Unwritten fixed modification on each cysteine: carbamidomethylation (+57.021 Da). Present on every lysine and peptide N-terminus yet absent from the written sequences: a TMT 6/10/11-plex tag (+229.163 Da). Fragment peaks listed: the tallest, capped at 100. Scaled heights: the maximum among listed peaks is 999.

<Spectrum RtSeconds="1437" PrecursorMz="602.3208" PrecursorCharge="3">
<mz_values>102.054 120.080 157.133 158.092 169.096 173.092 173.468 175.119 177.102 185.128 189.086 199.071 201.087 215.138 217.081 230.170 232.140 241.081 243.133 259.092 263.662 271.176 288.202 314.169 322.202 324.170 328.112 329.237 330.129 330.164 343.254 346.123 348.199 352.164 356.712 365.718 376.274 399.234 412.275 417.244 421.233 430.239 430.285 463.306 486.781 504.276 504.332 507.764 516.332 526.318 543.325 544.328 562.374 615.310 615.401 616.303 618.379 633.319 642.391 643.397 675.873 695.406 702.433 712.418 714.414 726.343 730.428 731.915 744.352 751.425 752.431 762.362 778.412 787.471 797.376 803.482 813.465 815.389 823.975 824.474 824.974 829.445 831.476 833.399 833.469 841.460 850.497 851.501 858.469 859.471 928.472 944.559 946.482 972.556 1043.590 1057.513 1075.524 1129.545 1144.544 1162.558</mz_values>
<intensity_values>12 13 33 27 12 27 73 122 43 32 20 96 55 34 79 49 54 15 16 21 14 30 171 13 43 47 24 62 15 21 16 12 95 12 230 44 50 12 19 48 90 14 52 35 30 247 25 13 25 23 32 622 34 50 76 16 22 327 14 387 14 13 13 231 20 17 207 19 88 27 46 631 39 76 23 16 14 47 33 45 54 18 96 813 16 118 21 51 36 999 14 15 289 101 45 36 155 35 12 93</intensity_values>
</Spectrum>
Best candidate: VTNVSELAEESELR (0.99)
PTMs: only the fixed ones
Elemental formula: C73[13C]4H130N19[15N]O29
Intensity explained: 80%
Backbone bonds with an ion: 13 of 13
Protein match: Eukaryotic translation initiation factor 3 subunit G (TIF35, G0S5V8)
Location: 213-226
Species: Chaetomium thermophilum
Order taken from the database: none
Ions assigned: imm E (102.054) | int(LA-CO) (157.133) | y1-NH3 (158.092) | int(AE-CO) (173.092) | y1 (175.119) | int(LA) (185.128) | int(SE-CO) (189.086) | int(SE-H2O) (199.071) | int(AE) (201.087) | int(EL-CO) (215.138) | int(SE) (217.081) | whole tag (230.170) | int(EE-H2O) (241.081) | int(EL) (243.133) | int(EE) (259.092) | y2-NH3 (271.176) | y2 (288.202) | int(ELA) (314.169) | int(EES-H2O) (328.112) | b1 (329.237) | int(AEE) (330.129) | int(SEL) (330.164) | int(EES) (346.123) | y3-H2O (399.234) | b2-H2O (412.275) | y3 (417.244) | b2 (430.285) | y4 (504.276) | a3 (516.332) | b3-H2O (526.318) | b3 (544.328) | y5-H2O (615.310) | a4 (615.401) | y5 (633.319) | b4 (643.397) | a5 (702.433) | b5-H2O (712.418) | b5 (730.428) | y6-H2O (744.352) | y6 (762.362) | y7-H2O (815.389) | a6 (831.476) | y7 (833.399) | b6-H2O (841.460) | b6 (859.471) | y8-H2O (928.472) | a7 (944.559) | y8 (946.482) | b7 (972.556) | b8 (1043.590) | y9-H2O (1057.513) | y9 (1075.524) | y10-H2O (1144.544) | y10 (1162.558)

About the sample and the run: Sample species: Thermochaetoides thermophila. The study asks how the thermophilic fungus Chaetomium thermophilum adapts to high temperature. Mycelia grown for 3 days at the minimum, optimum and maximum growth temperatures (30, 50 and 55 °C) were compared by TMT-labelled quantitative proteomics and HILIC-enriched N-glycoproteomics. Proteolysis was carried out with trypsin. Tandem mass spectra were obtained on Q Exactive Plus by means of HCD fragmentation.